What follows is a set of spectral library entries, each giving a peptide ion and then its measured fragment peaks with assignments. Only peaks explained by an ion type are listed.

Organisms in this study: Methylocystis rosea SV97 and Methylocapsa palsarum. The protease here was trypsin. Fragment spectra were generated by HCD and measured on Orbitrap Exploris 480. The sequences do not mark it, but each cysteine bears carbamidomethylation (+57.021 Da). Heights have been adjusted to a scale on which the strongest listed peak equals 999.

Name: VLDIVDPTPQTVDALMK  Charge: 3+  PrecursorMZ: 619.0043
171.115 144 PT-CO internal
185.166 837 a2
199.110 108 PT internal
201.124 325 TV internal
213.161 328 b2
226.120 308 PQ internal
229.120 376 LD internal
278.156 81 y2
309.159 80 TPQ-H2O internal
327.167 94 TPQ internal
328.188 602 b3
413.279 209 a4
441.274 179 b4
443.217 111 DIVD internal
444.232 92 y8-H2O++
453.250 106 y8++
462.283 116 y4
492.766 259 y9-H2O++
501.771 999 y9++
540.341 74 b5
543.284 94 y10-H2O++
577.306 189 y5
655.373 246 b6
777.425 462 y7
853.466 109 b8
905.486 191 y8
1002.536 849 y9
Confidence: high